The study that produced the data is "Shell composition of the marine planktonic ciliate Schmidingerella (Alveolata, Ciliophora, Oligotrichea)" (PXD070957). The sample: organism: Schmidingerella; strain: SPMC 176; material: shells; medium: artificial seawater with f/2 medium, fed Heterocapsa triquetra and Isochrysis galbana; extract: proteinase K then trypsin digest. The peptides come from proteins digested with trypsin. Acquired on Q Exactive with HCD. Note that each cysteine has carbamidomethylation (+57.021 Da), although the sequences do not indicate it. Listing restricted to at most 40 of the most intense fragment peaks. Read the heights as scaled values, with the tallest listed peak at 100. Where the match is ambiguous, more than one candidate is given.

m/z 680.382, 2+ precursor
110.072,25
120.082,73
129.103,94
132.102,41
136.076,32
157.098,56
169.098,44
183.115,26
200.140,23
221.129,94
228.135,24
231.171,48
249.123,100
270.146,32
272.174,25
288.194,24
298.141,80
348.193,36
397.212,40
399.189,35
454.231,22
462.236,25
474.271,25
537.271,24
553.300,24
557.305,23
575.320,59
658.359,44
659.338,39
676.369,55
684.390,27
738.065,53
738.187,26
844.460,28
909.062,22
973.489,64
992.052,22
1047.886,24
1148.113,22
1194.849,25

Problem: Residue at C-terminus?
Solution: Leucine or isoleucine, L/I.

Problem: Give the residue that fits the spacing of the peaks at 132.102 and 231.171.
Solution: The gap is 99.069, which matches valine (V), residue mass 99.068.

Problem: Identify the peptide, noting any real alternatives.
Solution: TFVNITPAEVGVL
Estimated confidence: 99%

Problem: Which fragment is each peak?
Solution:
| m/z | ion |
|---|---|
| 120.082 | imm F |
| 129.103 | internal VG-28 |
| 132.102 | y1 |
| 157.098 | internal VG |
| 169.098 | internal PA |
| 200.140 | internal NI-28 |
| 221.129 | a2 |
| 228.135 | internal NI |
| 231.171 | y2 |
| 249.123 | b2 |
| 270.146 | internal TPA |
| 288.194 | y3 |
| 298.141 | internal PAE |
| 348.193 | b3 |
| 397.212 | internal PAEV |
| 399.189 | internal TPAE |
| 454.231 | internal PAEVG |
| 462.236 | b4 |
| 474.271 | internal FVNI |
| 553.300 | internal PAEVGV |
| 557.305 | b5-18 |
| 575.320 | b5 |
| 658.359 | b6-18 |
| 659.338 | b6-17 |
| 676.369 | b6 |
| 684.390 | y7 |
| 844.460 | b8 |

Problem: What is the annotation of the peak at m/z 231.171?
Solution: The peak at m/z 231.171 is y2: the last 2 residues (VL), charge 1+.